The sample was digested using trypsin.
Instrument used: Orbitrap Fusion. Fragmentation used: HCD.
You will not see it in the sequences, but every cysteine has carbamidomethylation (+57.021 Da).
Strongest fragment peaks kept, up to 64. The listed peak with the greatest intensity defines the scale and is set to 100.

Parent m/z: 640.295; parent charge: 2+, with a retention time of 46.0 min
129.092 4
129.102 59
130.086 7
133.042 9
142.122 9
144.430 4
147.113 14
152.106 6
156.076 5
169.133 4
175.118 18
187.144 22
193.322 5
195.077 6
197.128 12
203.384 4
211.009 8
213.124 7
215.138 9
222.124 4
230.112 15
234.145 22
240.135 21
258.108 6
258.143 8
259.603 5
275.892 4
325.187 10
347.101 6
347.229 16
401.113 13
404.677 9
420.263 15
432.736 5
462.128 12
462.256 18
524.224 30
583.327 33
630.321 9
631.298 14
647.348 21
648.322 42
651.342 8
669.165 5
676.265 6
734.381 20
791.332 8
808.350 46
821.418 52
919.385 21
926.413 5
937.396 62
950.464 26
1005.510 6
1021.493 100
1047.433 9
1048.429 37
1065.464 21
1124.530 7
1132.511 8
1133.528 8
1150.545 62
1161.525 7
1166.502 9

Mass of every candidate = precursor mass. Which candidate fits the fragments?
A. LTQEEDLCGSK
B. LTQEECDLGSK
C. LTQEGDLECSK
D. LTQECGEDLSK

D, peptide LTQECGEDLSK. Counting the matched b and y ions gives 8 for A, 8 for B, 8 for C and 11 for D.

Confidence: 99%
Fragment annotation:
937.396  y8
129.102  y1-H2O
808.350  y7
648.322  y6
1048.429  y9-NH3
524.224  y9-H2O²⁺
187.144  a2
234.145  y2
919.385  y8-H2O
1065.464  y9
462.256  y4
347.229  y3
230.112  int(TQ)
147.113  y1
631.298  prec-H2O²⁺
462.128  int(CGED)
197.128  b2-H2O
325.187  b3-H2O
215.138  b2
1166.502  y10
1047.433  y9-H2O
404.677  y7²⁺
133.042  imm C(cam)
791.332  y7-NH3
130.086  y1-NH3
258.108  int(QE)
347.101  int(ECG)
Another precursor seems to contribute: KEAESSPFVER, charge 2, m/z 639.82; its peaks: y1 175.118, b2 258.143, y5 647.348, y6 734.381, y7 821.418, y8 950.464, y9 1021.493, y10 1150.545